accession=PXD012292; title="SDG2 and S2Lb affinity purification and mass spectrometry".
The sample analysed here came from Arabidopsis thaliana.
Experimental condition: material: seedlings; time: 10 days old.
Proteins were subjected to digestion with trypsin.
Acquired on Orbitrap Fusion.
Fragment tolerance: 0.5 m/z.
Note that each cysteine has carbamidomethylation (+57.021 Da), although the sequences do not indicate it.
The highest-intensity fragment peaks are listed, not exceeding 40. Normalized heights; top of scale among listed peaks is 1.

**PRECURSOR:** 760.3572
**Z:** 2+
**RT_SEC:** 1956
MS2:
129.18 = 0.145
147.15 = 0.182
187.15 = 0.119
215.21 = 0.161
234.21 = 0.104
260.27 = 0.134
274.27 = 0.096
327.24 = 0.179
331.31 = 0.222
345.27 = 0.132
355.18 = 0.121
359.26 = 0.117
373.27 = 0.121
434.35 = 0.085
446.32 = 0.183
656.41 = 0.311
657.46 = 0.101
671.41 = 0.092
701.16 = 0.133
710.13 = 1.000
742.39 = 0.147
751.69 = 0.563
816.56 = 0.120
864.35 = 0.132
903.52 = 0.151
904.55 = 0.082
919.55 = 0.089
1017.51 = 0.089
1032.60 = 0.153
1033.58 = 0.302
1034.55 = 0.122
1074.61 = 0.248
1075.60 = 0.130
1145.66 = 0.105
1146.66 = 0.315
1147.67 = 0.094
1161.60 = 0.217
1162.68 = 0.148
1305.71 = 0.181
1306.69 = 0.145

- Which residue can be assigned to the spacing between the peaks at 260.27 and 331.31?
  Delta = 71.04; match: alanine (A) (residue mass 71.04).

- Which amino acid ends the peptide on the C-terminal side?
  Lysine, symbol K.

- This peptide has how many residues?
  The peptide is 15 residues long.

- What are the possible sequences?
  1. TP(ox)GSSGNSCPIDALK | 90%

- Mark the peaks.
  147.15 y1+; 260.27 y2+; 331.31 y3+; 656.41 y6+; 816.56 y7+; 903.52 y8+; 1017.51 y9+; 1074.61 y10+; 1161.60 y11+; 1305.71 y13+; 710.13 y14++; 215.21 b2+; 359.26 b4+; 864.35 b9+; 129.18 y1-H2O+; 187.15 a2+; 446.32 y4+ or b5+; 751.69 precursor-H2O++; 657.46 y6+ isotope; 904.55 y8+ isotope; 1075.60 y10+ isotope; 1162.68 y11+ isotope; 1306.69 y13+ isotope